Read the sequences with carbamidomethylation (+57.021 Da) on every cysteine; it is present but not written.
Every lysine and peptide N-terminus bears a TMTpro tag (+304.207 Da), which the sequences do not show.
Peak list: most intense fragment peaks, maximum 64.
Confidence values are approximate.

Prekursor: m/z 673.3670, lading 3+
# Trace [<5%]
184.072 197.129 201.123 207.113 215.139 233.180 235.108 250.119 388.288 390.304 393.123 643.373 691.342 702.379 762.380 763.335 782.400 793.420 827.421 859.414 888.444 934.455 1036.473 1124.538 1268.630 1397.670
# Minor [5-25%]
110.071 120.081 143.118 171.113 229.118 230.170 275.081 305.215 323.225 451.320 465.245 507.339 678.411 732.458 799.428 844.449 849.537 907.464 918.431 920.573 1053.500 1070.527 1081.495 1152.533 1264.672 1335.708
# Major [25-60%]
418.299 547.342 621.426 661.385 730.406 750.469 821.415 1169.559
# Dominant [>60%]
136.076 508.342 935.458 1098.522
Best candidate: LENCNYAVELGK
Certainty: 0.70
Competing matches: IENCNYAVELGK (prob. 0.25)
I/L variants: identical fragment masses.
Ion assignments for the first candidate: 451.320 = y1 +K, 508.342 = y2 +G, 621.426 = y3 +L, 750.469 = y4 +E, 849.537 = y5 +V, 920.573 = y6 +A, 418.299 = b1 +L, 547.342 = b2 +E, 661.385 = b3 +N, 821.415 = b4 +C, 935.458 = b5 +N, 1098.522 = b6 +Y, 1169.559 = b7 +A, 1268.630 = b8 +V, 1397.670 = b9 +E, 732.458 = y4-H2O, 643.373 = b3-H2O, 918.431 = b5-NH3, 1081.495 = b6-NH3, 1152.533 = b7-NH3, 390.304 = a1, 793.420 = a4, 907.464 = a5, 1070.527 = a6, 143.118 = int(AV-CO), 171.113 = int(AV), 201.123 = int(VE-CO), 207.113 = int(YA-CO), 229.118 = int(VE), 235.108 = int(YA), 275.081 = int(NC), 136.076 = immonium Y, 305.215 = whole tag

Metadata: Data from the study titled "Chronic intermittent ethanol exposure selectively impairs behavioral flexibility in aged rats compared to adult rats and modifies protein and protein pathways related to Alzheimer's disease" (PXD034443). The sample was obtained from Rattus norvegicus. Young adult (8 weeks) and aged (70 weeks) rats received ethanol or water by gavage every other day ten times, then were tested for spatial memory and behavioral flexibility. Hippocampal proteomes and phosphoproteomes were compared between ethanol- and water-treated rats within each age group using TMTpro multiplexing, with one plex per age group fractionated into many runs. Digestion protease: trypsin. Mass spectrometer: Q Exactive HF.